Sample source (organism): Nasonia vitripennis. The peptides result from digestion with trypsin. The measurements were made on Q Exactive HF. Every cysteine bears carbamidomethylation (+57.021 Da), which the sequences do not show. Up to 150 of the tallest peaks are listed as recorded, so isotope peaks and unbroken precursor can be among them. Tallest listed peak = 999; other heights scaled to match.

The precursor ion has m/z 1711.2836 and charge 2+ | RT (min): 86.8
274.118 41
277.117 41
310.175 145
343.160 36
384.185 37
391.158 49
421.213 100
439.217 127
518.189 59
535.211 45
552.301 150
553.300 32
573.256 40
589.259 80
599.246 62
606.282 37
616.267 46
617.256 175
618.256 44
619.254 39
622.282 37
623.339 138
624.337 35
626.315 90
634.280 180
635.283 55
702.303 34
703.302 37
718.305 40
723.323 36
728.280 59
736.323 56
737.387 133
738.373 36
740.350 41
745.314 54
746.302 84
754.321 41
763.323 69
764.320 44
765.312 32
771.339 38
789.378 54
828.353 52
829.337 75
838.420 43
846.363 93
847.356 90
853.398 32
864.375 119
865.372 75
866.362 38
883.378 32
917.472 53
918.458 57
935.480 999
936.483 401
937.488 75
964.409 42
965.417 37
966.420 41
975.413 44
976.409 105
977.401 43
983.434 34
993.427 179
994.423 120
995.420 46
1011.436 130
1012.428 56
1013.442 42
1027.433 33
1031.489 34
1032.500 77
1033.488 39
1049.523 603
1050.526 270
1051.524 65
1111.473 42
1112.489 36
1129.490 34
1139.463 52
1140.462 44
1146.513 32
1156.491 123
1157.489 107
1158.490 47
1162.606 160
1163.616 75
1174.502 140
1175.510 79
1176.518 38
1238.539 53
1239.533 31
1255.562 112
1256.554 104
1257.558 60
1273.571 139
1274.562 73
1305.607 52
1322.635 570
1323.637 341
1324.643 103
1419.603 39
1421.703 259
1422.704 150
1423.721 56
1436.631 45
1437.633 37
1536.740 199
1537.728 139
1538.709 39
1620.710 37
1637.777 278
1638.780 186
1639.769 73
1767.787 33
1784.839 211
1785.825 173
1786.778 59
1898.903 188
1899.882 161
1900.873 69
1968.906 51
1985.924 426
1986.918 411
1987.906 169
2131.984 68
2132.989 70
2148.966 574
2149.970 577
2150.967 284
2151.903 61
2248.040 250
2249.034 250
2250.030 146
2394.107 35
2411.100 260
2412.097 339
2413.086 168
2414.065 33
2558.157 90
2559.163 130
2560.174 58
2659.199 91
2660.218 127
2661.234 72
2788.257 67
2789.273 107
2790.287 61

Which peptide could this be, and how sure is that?
GSFENVETFYVYSNFTDVCINPTNALEYK 99%

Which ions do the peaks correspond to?
274.118 (b_3-H2O), 277.117 (internal FE), 310.175 (y_2), 343.160 (internal ENV), 384.185 (internal PTNA), 391.158 (internal FEN), 439.217 (y_3), 518.189 (b_5-NH3), 535.211 (b_5), 552.301 (y_4), 553.300 (y_4 isotope), 606.282 (a_6), 616.267 (b_6-H2O), 617.256 (b_6-NH3), 618.256 (b_6-NH3 isotope), 623.339 (y_5), 624.337 (y_5 isotope), 626.315 (internal PTNALE), 634.280 (b_6), 635.283 (b_6 isotope), 737.387 (y_6), 745.314 (b_7-H2O), 746.302 (b_7-NH3), 763.323 (b_7), 764.320 (b_7 isotope), 838.420 (y_7), 846.363 (b_8-H2O), 864.375 (b_8), 865.372 (b_8 isotope), 917.472 (y_8-H2O), 918.458 (y_8-NH3), 935.480 (y_8), 936.483 (y_8 isotope), 937.488 (y_8 2nd isotope), 993.427 (b_9-H2O), 994.423 (b_9-H2O isotope), 995.420 (b_9-H2O 2nd isotope), 1011.436 (b_9), 1032.500 (y_9-NH3), 1049.523 (y_9), 1050.526 (y_9 isotope), 1051.524 (y_9 2nd isotope), 1146.513 (a_10), 1156.491 (b_10-H2O), 1157.489 (b_10-H2O isotope), 1158.490 (b_10-H2O 2nd isotope), 1162.606 (y_10), 1163.616 (y_10 isotope), 1174.502 (b_10), 1175.510 (b_10 isotope), 1176.518 (b_10 2nd isotope), 1255.562 (b_11-H2O), 1273.571 (b_11), 1305.607 (y_11-NH3), 1322.635 (y_11), 1323.637 (y_11 isotope), 1324.643 (y_11 2nd isotope), 1419.603 (b_12-NH3), 1421.703 (y_12), 1422.704 (y_12 isotope), 1436.631 (b_12), 1437.633 (b_12 isotope), 1536.740 (y_13), 1637.777 (y_14), 1638.780 (y_14 isotope), 1784.839 (y_15), 1898.903 (y_16), 1968.906 (y_17-NH3), 1985.924 (y_17), 1986.918 (y_17 isotope), 1987.906 (y_17 2nd isotope), 2131.984 (y_18-NH3), 2132.989 (y_18-NH3 isotope), 2148.966 (y_18), 2149.970 (y_18 isotope), 2150.967 (y_18 2nd isotope), 2248.040 (y_19), 2249.034 (y_19 isotope), 2250.030 (y_19 2nd isotope), 2394.107 (y_20-NH3), 2411.100 (y_20), 2412.097 (y_20 isotope), 2413.086 (y_20 2nd isotope), 2558.157 (y_21), 2559.163 (y_21 isotope), 2560.174 (y_21 2nd isotope), 2659.199 (y_22), 2660.218 (y_22 isotope), 2661.234 (y_22 2nd isotope), 2788.257 (y_23), 2789.273 (y_23 isotope), 2790.287 (y_23 2nd isotope)

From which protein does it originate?
Uncharacterized protein (100118531, A0A7M6UVR8), residues 202 to 230 (not unique: other genes encoding it, 1).

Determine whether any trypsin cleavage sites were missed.
No missed sites.